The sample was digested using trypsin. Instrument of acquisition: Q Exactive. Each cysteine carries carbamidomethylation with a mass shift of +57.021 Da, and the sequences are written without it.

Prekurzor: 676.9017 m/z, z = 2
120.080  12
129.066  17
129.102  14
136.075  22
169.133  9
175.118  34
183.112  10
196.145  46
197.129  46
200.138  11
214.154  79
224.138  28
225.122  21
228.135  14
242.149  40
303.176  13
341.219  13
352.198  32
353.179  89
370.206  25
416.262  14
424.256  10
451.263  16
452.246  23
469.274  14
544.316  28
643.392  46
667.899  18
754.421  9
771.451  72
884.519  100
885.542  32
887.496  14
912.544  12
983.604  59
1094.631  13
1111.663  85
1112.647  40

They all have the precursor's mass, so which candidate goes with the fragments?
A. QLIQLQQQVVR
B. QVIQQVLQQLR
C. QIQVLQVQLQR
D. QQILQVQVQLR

C
b and y ions with a match: 3 for A, 7 for B, 12 for C and 5 for D.

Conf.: confident
Assigned peaks: y1 at 175.118, internal QV-CO at 200.138, a2 at 214.154, b2-H2O at 224.138, b2-NH3 at 225.122, internal QV at 228.135, b2 at 242.149, y2 at 303.176, internal IQV at 341.219, b3-H2O at 352.198, b3-NH3 at 353.179, b3 at 370.206, y3 at 416.262, b4-H2O at 451.263, b4-NH3 at 452.246, b4 at 469.274, y4 at 544.316, y5 at 643.392, prec-H2O²⁺ at 667.899, y6-NH3 at 754.421, y6 at 771.451, y7 at 884.519, y8 at 983.604, y9-NH3 at 1094.631, y9 at 1111.663